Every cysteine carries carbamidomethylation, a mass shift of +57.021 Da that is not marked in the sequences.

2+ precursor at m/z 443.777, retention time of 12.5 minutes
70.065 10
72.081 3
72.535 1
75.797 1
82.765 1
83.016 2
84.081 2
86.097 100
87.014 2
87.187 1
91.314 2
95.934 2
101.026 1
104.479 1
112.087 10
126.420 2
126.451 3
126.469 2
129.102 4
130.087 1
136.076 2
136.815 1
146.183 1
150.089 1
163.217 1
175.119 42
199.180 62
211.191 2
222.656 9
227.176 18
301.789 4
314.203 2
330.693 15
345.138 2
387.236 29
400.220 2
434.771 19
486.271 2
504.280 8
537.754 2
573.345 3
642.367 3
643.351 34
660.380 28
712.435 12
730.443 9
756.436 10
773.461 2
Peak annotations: 175.12 y1 +R; 573.35 y4 +EIR; 660.38 y5 +S; 330.69 y5++; 773.46 y6 +L; 387.24 y6++; 227.18 b2 +LL; 314.20 b3 +S; 712.44 b6 +EIR; 642.37 y5-H2O; 643.35 y5-NH3; 756.44 y6-NH3; 199.18 a2; 434.77 p-H2O++; 86.10 imm(L/I); 112.09 imm(R-NH3)
Top hit: LLSEIRR [probable, 85%]
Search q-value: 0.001 | Source protein: Uncharacterized protein (SMACR_03783, A0A8S8ZGV5) | Location: 161-167 | Stretches of unproven order: E4-R6

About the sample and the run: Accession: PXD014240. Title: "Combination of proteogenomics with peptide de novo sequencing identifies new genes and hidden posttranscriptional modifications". Sample: Sordaria macrospora. Sample details: strain: R19027 (wild type); genotype: wild type; genome: PRJNA391581; material: mycelium; time: 7 days; medium: BMM liquid medium; method: trypsin digestion, pH 8. Protein cleavage by trypsin.